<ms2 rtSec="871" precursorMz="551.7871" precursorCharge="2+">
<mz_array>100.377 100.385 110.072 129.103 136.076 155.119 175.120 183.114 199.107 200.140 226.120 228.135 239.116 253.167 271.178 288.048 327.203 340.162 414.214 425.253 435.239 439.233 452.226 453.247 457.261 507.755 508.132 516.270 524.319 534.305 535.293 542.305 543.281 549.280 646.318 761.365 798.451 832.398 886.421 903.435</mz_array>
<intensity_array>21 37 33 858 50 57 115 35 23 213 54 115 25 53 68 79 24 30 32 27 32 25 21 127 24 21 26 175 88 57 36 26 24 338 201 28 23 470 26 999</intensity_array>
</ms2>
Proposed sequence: AKAWENVER
Assignment confidence: 99%
Modified residues: none | Elemental formula: C48H75N15O15 | Calculated monoisotopic mass: 1101.5567 Da | Mass error: +2.7 ppm | Bonds covered: 5 of 8 | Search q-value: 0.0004
Fragment assignments: 175.12 -> y(1) | 183.11 -> b(2)-NH3 | 200.14 -> b(2) | 253.17 -> b(3)-H2O | 271.18 -> b(3) | 452.23 -> y(7)²⁺ | 457.26 -> b(4) | 507.76 -> y(8)-NH3²⁺ | 516.27 -> y(8)²⁺ | 646.32 -> y(5) | 832.40 -> y(6) | 903.44 -> y(7)

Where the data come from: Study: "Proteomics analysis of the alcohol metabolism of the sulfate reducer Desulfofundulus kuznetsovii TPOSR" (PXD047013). Species of origin: Desulfofundulus sp. TPOSR. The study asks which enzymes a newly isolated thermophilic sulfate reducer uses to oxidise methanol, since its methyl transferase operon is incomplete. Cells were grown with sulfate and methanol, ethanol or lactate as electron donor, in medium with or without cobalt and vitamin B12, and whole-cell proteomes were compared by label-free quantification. Conditions of this sample: strain: TPOSR (DSM 110707); genome: GCF_011393055.1; material: cells; treatment: lactate (20 mM) as electron donor; time: mid-exponential phase. The digestion used trypsin. Acquisition details: instrument Orbitrap Exploris 480, fragmentation HCD.